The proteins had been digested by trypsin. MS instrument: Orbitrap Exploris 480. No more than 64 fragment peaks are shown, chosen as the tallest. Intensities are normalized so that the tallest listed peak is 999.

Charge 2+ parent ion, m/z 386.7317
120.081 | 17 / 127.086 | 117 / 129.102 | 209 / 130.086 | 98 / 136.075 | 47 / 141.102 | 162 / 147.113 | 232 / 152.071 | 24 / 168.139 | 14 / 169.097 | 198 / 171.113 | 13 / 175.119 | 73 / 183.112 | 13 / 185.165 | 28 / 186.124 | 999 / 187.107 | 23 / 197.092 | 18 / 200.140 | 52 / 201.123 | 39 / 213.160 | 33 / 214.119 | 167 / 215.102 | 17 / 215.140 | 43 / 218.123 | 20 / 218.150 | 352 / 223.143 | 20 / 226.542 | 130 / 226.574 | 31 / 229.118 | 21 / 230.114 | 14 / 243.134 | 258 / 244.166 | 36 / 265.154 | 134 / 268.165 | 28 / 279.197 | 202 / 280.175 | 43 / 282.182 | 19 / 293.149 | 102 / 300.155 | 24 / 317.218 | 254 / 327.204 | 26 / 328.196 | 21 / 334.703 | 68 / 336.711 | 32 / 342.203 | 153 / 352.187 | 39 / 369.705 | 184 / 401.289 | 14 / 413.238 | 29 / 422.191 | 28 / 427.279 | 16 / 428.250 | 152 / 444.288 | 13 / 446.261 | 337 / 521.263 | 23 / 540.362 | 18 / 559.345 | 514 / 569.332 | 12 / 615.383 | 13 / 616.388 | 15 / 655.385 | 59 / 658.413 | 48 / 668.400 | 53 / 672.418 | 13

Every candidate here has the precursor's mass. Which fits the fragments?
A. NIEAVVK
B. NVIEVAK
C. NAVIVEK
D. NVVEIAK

Final answer: B, NVIEVAK.

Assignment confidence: firm
Identified fragments:
mz,ion
147.113,y1
218.150,y2
317.218,y3
446.261,y4
559.345,y5
280.175,y5²⁺
658.413,y6
214.119,b2
327.204,b3
129.102,y1-H2O
130.086,y1-NH3
200.140,y2-H2O
201.123,y2-NH3
428.250,y4-H2O
197.092,b2-NH3
186.124,a2
171.113,int VA
185.165,int VI-CO
213.160,int VI
215.140,int IE-CO
229.118,int EV
243.134,int IE
300.155,int EVA
342.203,int VIE
413.238,int IEVA